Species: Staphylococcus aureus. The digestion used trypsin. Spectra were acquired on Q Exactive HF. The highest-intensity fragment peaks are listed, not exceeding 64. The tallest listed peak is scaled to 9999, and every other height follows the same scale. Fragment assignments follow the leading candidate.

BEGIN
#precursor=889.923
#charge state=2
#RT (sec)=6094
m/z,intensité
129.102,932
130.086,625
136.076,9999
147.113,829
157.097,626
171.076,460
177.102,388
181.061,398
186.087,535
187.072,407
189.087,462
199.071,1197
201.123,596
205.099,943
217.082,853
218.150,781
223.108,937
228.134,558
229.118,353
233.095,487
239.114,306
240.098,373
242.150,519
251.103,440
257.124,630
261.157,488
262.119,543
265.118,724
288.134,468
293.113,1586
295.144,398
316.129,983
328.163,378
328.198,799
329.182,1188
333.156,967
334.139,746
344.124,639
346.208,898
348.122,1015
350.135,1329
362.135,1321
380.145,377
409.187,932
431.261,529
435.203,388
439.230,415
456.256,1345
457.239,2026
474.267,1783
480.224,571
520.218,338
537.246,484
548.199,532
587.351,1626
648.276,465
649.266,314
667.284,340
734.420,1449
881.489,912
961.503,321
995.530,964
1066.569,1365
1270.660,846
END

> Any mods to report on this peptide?
None.

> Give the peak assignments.
y1-18 (129.102); y1-17 (130.086); Imm-Y (136.076); y1 (147.113); int GF-28 (177.102); int AN (186.087); int EG (187.072); a2 (189.087); b2-18 (199.071); y2-17 (201.123); int GF (205.099); b2 (217.082); y2 (218.150); int SY-28 (223.108); int IQ (242.150); int SY (251.103); int QQ (257.124); int NF (262.119); int YE-28 (265.118); int YE (293.113); int FF (295.144); int EGF-18 (316.129); int QQA (328.163); y3-18 (328.198); y3-17 (329.182); int FAN (333.156); int EGF (334.139); y3 (346.208); int YEG (350.135); b3-18 (362.135); b3 (380.145); int NFF (409.187); y4-18 (456.256); y4-17 (457.239); y4 (474.267); int FANF (480.224); b5-18 (548.199); y5 (587.351); y6 (734.420); y7 (881.489); y8 (995.530); y9 (1066.569); y11 (1270.660)

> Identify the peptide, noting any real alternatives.
ESYEGFANFFIQQAK - 0.99

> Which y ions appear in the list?
y1, y2, y3, y4, y5, y6, y7, y8, y9 and y11.